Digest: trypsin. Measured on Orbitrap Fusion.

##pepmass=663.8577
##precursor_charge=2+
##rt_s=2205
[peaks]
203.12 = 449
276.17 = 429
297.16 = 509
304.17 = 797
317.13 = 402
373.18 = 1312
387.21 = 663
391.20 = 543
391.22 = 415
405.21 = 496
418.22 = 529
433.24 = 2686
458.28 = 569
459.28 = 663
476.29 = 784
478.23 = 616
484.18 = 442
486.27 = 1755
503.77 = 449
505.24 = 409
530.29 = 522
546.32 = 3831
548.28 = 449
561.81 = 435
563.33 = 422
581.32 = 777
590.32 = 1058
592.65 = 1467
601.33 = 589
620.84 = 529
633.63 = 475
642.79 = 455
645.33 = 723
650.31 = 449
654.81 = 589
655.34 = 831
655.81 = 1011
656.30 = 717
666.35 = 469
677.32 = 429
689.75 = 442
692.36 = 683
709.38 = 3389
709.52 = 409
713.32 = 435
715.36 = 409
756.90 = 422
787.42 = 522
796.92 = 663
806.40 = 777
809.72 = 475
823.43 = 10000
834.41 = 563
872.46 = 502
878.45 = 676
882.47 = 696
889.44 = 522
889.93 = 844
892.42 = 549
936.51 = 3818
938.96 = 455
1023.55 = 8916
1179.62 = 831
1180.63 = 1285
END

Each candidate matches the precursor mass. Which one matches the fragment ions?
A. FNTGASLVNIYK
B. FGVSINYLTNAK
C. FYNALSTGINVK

The answer is B, FGVSINYLTNAK.

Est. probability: 99%
Annotation: y4 433.24 | y5 546.32 | y6 709.38 | y7 823.43 | y8 936.51 | y9 1023.55 | y10++ 561.81 | y11 1179.62 | y11++ 590.32 | b3 304.17 | b4 391.20 | y6-NH3 692.36 | y7-NH3 806.40 | y9-NH3++ 503.77 | y11-H2O++ 581.32 | b4-H2O 373.18 | b5-H2O 486.27 | a3 276.17 | prec-NH3++ 655.34